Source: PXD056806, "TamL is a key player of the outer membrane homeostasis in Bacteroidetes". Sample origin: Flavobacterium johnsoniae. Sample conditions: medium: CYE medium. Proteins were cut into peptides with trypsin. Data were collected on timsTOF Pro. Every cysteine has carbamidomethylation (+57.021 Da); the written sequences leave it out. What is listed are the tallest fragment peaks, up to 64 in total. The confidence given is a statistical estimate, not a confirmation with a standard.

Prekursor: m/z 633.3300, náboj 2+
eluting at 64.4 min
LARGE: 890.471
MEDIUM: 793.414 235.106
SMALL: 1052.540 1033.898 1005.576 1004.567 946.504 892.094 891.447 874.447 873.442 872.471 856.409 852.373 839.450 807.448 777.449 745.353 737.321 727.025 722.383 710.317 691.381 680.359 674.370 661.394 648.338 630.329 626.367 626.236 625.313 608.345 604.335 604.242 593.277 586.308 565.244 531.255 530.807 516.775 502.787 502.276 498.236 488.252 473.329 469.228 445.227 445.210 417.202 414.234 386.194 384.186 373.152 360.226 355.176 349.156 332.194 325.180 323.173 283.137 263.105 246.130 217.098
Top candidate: DFLPANTFVNK
ID confidence: near certain, 99%
Chemical formula: C59H88N14O17
Mass error: +0.2 ppm
Share of listed intensity explained: 58%
Bonds covered: 6 of 10
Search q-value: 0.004
Precursor neutral mass: 1264.645 Da
Specificity: one end was not made by the enzyme
Fragment annotation: y8 890.471 | a2 235.106 | y7 793.414 | b2 263.105 | y9(2+) 502.276 | y5 608.345 | y8-NH3 873.442 | int(PANTF) 531.255 | y8-H2O 872.471 | int(PANT) 384.186 | int(PAN) 283.137 | y3 360.226 | y6 722.383 | int(PANTFV) 630.329